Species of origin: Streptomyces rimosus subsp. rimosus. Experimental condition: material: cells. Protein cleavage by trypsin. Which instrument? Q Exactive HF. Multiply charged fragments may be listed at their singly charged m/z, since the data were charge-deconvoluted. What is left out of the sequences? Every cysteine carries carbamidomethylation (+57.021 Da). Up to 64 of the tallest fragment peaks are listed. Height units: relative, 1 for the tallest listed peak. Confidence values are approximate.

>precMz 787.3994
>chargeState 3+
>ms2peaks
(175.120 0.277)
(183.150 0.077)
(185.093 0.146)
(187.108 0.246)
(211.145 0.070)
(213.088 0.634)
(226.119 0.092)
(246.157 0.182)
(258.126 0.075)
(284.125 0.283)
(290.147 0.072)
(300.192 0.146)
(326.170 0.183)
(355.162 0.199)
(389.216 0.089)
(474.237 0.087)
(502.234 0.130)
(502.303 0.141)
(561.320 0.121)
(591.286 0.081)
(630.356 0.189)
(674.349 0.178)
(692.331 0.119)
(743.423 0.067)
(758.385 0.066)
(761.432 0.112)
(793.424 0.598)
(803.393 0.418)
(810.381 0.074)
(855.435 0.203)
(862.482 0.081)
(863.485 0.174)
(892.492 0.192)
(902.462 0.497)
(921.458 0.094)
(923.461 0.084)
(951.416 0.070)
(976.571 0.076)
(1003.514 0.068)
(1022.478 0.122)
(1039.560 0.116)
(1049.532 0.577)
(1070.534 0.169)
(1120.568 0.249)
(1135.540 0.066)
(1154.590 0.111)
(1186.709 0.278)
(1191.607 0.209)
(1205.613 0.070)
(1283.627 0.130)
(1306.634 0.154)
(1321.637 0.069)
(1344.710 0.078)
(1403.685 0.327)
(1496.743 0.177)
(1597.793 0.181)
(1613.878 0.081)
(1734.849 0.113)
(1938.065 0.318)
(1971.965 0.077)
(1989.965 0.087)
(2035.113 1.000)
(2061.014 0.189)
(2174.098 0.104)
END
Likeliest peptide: SVIAGPTHTGGVEDFVYQLVDR (99%)
Calculated monoisotopic mass: 2359.1808 Da | Backbone bonds with an ion: 16 of 21 | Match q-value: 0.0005 | Peptide ends: one end was not made by the enzyme
Peak annotations: y1 +R at 175.120, y2 +D at 290.147, y3 +V at 389.216, y4 +L at 502.303, y5 +Q at 630.356, y6 +Y at 793.424, y7 +V at 892.492, y8 +F at 1039.560, y9 +D at 1154.590, y10 +E at 1283.627, y13 +GGV at 1496.743, y14 +T at 1597.793, y15 +H at 1734.849, y18 +GPT at 1989.965, y19 +A at 2061.014, y20 +I at 2174.098, b2 +SV at 187.108, b3 +I at 300.192, b14 at 1321.637, internal AGP at 226.119